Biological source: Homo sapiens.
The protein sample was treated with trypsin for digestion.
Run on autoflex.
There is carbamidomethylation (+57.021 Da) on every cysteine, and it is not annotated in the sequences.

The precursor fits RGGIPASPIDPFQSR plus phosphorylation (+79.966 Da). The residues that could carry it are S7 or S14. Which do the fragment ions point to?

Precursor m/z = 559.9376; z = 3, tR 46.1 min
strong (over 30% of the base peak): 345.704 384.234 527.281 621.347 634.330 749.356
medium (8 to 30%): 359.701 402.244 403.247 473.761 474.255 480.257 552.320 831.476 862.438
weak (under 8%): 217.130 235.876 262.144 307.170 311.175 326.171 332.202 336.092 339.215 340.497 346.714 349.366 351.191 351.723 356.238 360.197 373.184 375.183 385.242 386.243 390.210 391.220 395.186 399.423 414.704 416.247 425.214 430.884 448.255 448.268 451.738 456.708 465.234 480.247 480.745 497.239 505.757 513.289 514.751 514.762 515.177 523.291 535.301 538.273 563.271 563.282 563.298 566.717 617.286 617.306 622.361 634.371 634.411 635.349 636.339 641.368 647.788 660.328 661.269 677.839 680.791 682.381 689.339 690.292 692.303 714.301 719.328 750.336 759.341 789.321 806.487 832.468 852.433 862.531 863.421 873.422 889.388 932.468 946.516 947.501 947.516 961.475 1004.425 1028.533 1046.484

The ions y5 at 634.330, y6 at 749.356 and y7 at 862.438 fit S7 and not S14. The modification is on S7: RGGIPAS[Phospho]PIDPFQSR.

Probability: 99%
Peaks accounted for: y5 634.330; y6 749.356; precursor-H3PO4(3+) 527.281; b7-H3PO4 621.347; b4 384.234; y7 862.438; b10-H3PO4(2+) 473.761; b8-H3PO4(2+) 359.701; b9-H3PO4 831.476; b6 552.320; y3 390.210; y11(2+) 647.788; a4 356.238; y6(2+) 375.183; b7-H3PO4(2+) 311.175; y8(2+) isotope 480.745; y9-H3PO4(2+) 514.762; y8(2+) 480.247; b6-NH3 535.301; b9(2+) 465.234; int PAS[Phospho] 336.092; y3-NH3 373.184; b9-H3PO4(2+) 416.247; b10-H3PO4 isotope 947.516; b10-H3PO4 946.516; y5-NH3 617.306; b7 719.328; int PID 326.171